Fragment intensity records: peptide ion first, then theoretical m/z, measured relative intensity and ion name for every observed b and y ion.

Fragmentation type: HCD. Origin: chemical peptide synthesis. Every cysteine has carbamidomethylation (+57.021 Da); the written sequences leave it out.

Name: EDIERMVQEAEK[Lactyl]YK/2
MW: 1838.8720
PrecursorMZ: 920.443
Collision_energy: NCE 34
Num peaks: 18
147.1128 474 y1
310.1761 539 y2
510.2922 558 y3
639.3348 157 y4
677.3452 130 y10^2
710.3719 151 y5
774.3451 84 b6
798.4085 390 y12^2
839.4146 83 y6
855.9220 83 y13^2
873.4135 212 b7
1001.4720 210 b8
1066.5415 82 y8
1130.5146 209 b9
1201.5518 184 b10
1330.5944 999 b11
1530.7104 353 b12
1693.7738 219 b13

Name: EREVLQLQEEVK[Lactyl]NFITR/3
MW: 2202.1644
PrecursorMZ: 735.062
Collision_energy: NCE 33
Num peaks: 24
175.1190 745 y1
276.1666 321 y2
314.1767 70 b5^2
378.2060 144 b6^2
389.2507 236 y3
415.1936 85 b3
434.7480 45 b7^2
498.7773 55 b8^2
514.2620 286 b4
536.3191 210 y4
563.2986 50 b9^2
627.3461 515 b5
650.3621 693 y5
755.4046 999 b6
850.4781 856 y6
868.4887 379 b7
949.5466 513 y7
996.5472 165 b8
1078.5891 475 y8
1125.5898 86 b9
1207.6317 599 y9
1254.6324 301 b10
1335.6903 166 y10
1353.7009 176 b11

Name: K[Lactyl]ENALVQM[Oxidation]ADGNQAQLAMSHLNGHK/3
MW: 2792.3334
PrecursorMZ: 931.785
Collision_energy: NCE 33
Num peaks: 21
147.1128 227 y1
330.1660 528 b2
444.2089 655 b3
455.2361 417 y4
515.2460 914 b4
568.3202 179 y5
628.3301 368 b5
705.3791 294 y6
727.3985 250 b6
744.3434 123 b13^2
792.4111 518 y7
803.3994 164 y15^2
896.4314 129 y17^2
900.4332 201 b16^2
923.4516 656 y8
994.4887 999 y9
1107.5728 533 y10
1235.6313 294 y11
1306.6685 554 y12
1605.7914 227 y15
1720.8184 179 y16